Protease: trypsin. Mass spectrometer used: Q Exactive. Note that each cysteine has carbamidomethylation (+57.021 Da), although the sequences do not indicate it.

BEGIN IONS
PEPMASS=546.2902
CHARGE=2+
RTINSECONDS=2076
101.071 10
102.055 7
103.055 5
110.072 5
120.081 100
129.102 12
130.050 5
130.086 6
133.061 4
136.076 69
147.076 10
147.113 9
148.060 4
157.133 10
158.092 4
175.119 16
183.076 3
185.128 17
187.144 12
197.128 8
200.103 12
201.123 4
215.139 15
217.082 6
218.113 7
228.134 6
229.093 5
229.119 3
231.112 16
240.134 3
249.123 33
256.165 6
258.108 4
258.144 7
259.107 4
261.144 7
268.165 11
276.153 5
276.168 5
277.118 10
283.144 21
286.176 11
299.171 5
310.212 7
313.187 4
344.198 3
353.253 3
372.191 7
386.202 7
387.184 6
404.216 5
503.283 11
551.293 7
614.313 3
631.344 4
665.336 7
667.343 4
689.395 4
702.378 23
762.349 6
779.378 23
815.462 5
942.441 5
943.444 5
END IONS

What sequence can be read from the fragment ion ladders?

The precursor sits at m/z 546.2902 with charge 2+, so the neutral mass is 1090.566 Da.

Start at 19.018 (water plus a proton) and follow the y series from the C-terminus:
y1 147.113: +128.095 = K
y2 276.153: +129.040 = E
y3 404.216: +128.063 = Q
y4 503.283: +99.067 = V
y5 631.344: +128.061 = Q
y6 702.378: +71.034 = A
y7 815.462: +113.084 = L/I
Remaining mass between the last y ion and MH+: 276.11 = a gap that could be E + F

That gives (276.11 Da)LAQVQEK; these steps do not settle the rest. L is written for L/I.

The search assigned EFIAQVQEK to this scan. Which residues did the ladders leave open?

EF weighs 276.111, for the gap of 276.11.
The whole peptide comes to 1090.566 Da, against 1090.566 measured.

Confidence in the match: confident
Explained peaks: 147.113 -> y1, 276.153 -> y2, 404.216 -> y3, 503.283 -> y4, 631.344 -> y5, 702.378 -> y6, 815.462 -> y7, 277.118 -> b2, 129.102 -> y1-H2O, 130.086 -> y1-NH3, 258.144 -> y2-H2O, 386.202 -> y3-H2O, 387.184 -> y3-NH3, 614.313 -> y5-NH3, 259.107 -> b2-H2O, 372.191 -> b3-H2O, 102.055 -> a1, 249.123 -> a2, 299.171 -> int. AQV, 313.187 -> int. IAQ, 101.071 -> Q immonium, 120.081 -> F immonium